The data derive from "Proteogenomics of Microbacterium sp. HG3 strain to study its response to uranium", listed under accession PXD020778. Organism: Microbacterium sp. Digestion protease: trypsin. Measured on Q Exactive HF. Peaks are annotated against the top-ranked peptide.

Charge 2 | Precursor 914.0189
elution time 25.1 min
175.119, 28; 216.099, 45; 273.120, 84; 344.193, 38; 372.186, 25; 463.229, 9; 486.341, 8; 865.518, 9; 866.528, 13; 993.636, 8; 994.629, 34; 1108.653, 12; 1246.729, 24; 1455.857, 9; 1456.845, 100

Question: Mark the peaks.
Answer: 175.119 = y1, 216.099 = b2, 273.120 = b3, 344.193 = a4, 372.186 = b4, 463.229 = internal PIHD, 486.341 = y4, 865.518 = y7, 993.636 = y8, 1108.653 = y9, 1455.857 = y12

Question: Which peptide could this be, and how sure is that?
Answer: SQGVPIHDKHIEVIVR (almost certain, 99%)